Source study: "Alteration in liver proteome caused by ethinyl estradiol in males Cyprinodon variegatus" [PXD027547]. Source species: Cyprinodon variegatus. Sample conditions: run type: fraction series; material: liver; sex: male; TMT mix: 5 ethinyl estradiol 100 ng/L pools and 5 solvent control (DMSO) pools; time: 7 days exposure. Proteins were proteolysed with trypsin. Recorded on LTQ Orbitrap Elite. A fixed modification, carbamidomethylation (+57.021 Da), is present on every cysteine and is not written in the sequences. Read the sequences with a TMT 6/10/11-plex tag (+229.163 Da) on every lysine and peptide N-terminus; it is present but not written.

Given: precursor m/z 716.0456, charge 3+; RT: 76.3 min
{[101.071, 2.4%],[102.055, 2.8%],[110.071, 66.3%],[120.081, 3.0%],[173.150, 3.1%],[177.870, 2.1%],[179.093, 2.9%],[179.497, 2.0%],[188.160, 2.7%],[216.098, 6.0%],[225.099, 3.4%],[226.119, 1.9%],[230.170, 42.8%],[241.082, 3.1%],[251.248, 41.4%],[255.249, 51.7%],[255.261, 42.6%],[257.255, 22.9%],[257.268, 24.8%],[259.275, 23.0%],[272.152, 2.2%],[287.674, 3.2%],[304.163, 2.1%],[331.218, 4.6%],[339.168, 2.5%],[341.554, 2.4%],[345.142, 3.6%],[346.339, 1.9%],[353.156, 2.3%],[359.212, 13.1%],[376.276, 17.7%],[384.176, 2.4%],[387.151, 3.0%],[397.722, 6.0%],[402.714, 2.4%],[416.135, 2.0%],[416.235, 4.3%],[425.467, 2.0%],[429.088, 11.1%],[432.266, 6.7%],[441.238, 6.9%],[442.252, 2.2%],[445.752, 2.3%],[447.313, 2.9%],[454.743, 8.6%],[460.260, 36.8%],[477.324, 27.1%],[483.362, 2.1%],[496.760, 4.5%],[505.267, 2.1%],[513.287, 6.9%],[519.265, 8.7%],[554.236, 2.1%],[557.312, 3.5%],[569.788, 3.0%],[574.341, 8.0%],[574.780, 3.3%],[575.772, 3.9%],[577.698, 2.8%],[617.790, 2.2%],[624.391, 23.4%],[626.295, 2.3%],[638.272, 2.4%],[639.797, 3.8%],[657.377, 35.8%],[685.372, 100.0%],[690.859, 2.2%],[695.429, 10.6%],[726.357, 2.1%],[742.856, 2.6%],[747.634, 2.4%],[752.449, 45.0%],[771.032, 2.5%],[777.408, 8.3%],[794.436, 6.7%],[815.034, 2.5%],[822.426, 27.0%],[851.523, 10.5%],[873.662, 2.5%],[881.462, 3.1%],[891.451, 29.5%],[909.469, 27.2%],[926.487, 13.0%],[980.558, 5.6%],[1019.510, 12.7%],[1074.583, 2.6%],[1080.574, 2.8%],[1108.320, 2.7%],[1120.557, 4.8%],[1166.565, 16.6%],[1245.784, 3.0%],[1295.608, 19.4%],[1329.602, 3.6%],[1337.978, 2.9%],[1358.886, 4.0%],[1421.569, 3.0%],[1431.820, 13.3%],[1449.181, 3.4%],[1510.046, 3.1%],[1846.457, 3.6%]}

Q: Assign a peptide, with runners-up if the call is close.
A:
* ETPQHSQEEVGAFTK 99%

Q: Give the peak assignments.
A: b4+ at 685.372, H immonium at 110.071, y5+ at 752.449, intact tag at 230.170, b2+ at 460.260, a4+ at 657.377, b6-H2O+ at 891.451, b6+ at 909.469, y2+ at 477.324, b5+ at 822.426, y3+ at 624.391, b9+ at 1295.608, y1+ at 376.276, b8+ at 1166.565, b1+ at 359.212, b7-H2O+ at 1019.510, y4+ at 695.429, y6+ at 851.523, b7++ at 519.265, a2+ at 432.266, a5+ at 794.436, internal SQ at 216.098, y7+ at 980.558, a1+ at 331.218, b9-NH3++ at 639.797, internal SQE at 345.142, b3+ at 557.312, internal HS at 225.099, b8-H2O++ at 574.780, F immonium at 120.081, internal QEE at 387.151, E immonium at 102.055, b5-H2O++ at 402.714, Q immonium at 101.071, internal QHS at 353.156, b2-H2O+ at 442.252, b11++ at 726.357, internal PQ at 226.119

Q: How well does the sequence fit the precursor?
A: That is an error of +1.9 ppm, since the calculated m/z is 716.0442.